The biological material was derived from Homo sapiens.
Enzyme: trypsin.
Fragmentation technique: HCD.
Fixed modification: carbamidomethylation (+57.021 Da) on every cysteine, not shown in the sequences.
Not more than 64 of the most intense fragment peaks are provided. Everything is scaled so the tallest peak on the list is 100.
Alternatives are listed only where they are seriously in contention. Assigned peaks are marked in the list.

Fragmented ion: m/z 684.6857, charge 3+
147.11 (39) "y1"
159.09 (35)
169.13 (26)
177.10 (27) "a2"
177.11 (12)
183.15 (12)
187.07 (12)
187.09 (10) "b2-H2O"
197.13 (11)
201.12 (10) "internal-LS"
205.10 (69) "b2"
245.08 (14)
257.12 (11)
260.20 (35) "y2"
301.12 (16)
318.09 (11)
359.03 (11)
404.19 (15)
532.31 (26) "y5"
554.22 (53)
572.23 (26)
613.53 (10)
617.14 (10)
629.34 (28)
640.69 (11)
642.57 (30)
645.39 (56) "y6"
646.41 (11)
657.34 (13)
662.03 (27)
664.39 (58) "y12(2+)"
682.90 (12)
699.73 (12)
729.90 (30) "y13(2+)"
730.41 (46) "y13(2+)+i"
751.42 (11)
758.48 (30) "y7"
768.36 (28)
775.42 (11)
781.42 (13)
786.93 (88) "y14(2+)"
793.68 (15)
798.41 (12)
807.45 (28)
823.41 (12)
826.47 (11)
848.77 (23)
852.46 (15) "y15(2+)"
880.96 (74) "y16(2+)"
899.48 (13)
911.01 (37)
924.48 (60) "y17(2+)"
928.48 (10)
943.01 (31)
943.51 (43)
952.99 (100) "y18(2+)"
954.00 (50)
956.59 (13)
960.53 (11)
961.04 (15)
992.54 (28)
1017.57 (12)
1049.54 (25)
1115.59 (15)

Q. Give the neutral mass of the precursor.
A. In daltons, 2051.035, from (m/z − 1.00728) × 3.

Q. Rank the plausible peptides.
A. FGSGMNMGRINEILSNALK (99%)

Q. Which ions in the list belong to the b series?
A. b2.

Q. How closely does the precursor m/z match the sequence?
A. Compared with the calculated m/z (684.6837), the error amounts to +2.9 ppm.

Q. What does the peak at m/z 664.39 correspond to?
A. Assignment for m/z 664.39: y12(2+), i.e. the last 12 residues (GRINEILSNALK), charge 2+.